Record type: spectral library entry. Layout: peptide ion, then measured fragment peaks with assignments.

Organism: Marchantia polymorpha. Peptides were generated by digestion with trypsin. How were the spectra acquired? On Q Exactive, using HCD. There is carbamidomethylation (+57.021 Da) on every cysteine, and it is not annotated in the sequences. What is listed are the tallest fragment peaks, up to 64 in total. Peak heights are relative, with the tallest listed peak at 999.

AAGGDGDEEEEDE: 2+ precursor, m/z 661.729
{102.056, 621} (imm(E))
{115.088, 85} (a2)
{129.103, 101}
{130.051, 343} (y1-H2O)
{141.067, 84}
{143.082, 110} (b2)
{148.061, 999} (y1)
{148.073, 47}
{159.077, 140}
{181.063, 44}
{185.057, 170}
{187.072, 223}
{199.072, 61}
{201.124, 54}
{203.068, 63}
{210.026, 176}
{217.084, 87}
{227.068, 192}
{228.052, 86}
{230.079, 53} (int GGD)
{230.115, 51}
{234.146, 76}
{241.083, 206} (int EE-H2O)
{245.078, 448} (y2-H2O)
{245.115, 106}
{257.126, 46} (b4)
{258.110, 89}
{259.092, 152} (int EE)
{263.089, 718} (y2)
{300.129, 61}
{301.115, 44} (int AGGD)
{310.105, 51}
{338.101, 81}
{345.105, 46} (int GDGD)
{356.111, 145}
{362.242, 49}
{370.127, 55} (int EEE-H2O)
{371.205, 63}
{372.155, 83} (b5)
{374.122, 139} (y3-H2O)
{384.115, 62}
{388.137, 75} (int EEE)
{392.133, 47} (y3)
{399.201, 72}
{402.128, 107}
{473.166, 60}
{498.267, 47}
{503.168, 55} (y4-H2O)
{526.194, 73} (b7-H2O)
{531.169, 65}
{544.199, 78} (b7)
{568.781, 45}
{590.358, 60}
{655.237, 54} (b8-H2O)
{673.244, 105} (b8)
{776.421, 74}
{784.276, 80} (b9-H2O)
{802.286, 104} (b9)
{891.443, 55}
{913.312, 48} (b10-H2O)
{931.325, 84} (b10)
{978.469, 148}
{979.487, 46}
{1065.500, 79}
Confidence: 98%